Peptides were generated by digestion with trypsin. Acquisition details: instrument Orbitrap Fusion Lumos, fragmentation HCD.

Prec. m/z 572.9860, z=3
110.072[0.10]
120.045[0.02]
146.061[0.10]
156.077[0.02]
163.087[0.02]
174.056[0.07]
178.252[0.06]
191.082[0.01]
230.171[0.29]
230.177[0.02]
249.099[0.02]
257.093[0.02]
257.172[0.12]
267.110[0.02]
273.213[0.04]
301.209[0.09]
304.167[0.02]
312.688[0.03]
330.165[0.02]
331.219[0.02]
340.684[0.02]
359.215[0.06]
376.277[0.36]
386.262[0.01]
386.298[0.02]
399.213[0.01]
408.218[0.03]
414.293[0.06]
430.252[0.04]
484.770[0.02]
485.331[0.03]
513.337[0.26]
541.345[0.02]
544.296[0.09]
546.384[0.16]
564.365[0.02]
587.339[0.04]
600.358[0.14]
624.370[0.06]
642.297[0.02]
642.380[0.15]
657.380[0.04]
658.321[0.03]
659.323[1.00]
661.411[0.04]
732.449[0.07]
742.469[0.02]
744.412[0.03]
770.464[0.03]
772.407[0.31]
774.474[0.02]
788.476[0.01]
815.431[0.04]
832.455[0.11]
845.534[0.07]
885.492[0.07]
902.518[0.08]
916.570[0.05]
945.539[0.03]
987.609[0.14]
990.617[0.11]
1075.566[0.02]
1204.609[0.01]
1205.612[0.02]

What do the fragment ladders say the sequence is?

The neutral mass of the precursor (m/z 572.9860, 3+) is 1715.936 Da.

The y series goes from the C-terminus, and its starting value is water plus a proton (19.018):
y1 376.277: +357.259 = K(+229.16)
y2 513.337: +137.060 = H
y3 642.380: +129.043 = E
y4 832.455: +190.075 = W(+3.99)
y5 945.539: +113.084 = L/I
Between the last y ion and the whole peptide (MH+): 771.40 = an unread stretch

b series, reading in from the N-terminus, initial value a proton (1.007):
b1 359.215: +358.208 = E with the terminal +229.16
b2 430.252: +71.037 = A
b3 544.296: +114.044 = N
b4 659.323: +115.027 = D
b5 772.407: +113.084 = L/I
b6 885.492: +113.085 = L/I
b7 1075.566: +190.074 = W(+3.99)
b8 1204.609: +129.043 = E
Gap from the last b ion to MH+ - H2O: 494.32 = perhaps H + K(+229.16) (order unknown)

Spectrum assigned to (tmt)-EANDIIW(kyn)EHK(tmt) (calc. 1715.925 Da). Note that the steps do not separate L from I.

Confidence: 90%
Interpreted peaks:
mz,ion
376.277,y1
513.337,y2
257.172,y2++
642.380,y3
832.455,y4
945.539,y5
359.215,b1
430.252,b2
544.296,b3
659.323,b4
772.407,b5
885.492,b6
1075.566,b7
1204.609,b8
624.370,y3-H2O
312.688,y3-H2O++
815.431,y4-NH3
408.218,y4-NH3++
642.297,b4-NH3
331.219,a1
744.412,a5
249.099,int EH-H2O
267.110,int EH
304.167,int IW(kyn)
110.072,H immonium
230.171,whole tag
1205.612,b8 isotope